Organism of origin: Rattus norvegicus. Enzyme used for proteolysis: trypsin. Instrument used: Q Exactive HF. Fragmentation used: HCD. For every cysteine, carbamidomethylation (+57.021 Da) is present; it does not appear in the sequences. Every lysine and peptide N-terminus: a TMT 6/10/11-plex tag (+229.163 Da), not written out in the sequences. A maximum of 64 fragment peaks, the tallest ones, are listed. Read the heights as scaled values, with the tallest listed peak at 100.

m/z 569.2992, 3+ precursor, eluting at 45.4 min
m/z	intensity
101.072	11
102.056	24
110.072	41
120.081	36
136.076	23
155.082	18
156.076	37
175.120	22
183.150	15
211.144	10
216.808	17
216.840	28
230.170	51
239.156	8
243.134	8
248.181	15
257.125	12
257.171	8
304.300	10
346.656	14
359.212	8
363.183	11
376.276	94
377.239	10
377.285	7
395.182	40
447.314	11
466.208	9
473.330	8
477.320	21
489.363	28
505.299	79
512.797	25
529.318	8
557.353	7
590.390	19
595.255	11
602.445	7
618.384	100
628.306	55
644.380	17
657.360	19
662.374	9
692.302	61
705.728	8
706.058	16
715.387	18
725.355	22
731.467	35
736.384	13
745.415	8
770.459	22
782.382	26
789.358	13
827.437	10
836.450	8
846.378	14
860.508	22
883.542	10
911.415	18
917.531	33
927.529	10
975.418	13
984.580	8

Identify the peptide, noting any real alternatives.
* FQLLEGPPESM(ox)GR | 99%

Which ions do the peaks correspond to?
618.384 b3, 505.299 b2, 692.302 y6, 628.306 y6-CH4SO, 230.170 intact tag, 395.182 y7²⁺, 120.081 imm(F), 731.467 b4, 917.531 b6, 782.382 y8-CH4SO, 102.056 imm(E), 725.355 y7-CH4SO, 860.508 b5, 175.120 y1, 590.390 a3, 846.378 y8, 346.656 y6²⁺, 975.418 y9, 789.358 y7, 101.072 imm(Q), 363.183 y7-CH4SO²⁺, 595.255 y5, 377.239 b1, 466.208 y4

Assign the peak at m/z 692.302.
m/z 692.302 represents y6, namely the last 6 residues (PESMGR), charge 1+.

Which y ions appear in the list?
y1, y4, y5, y6, y7, y8 and y9.

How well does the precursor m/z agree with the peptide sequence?
The theoretical m/z is 569.2975, which gives an error of +2.9 ppm.

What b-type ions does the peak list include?
b1, b2, b3, b4, b5 and b6.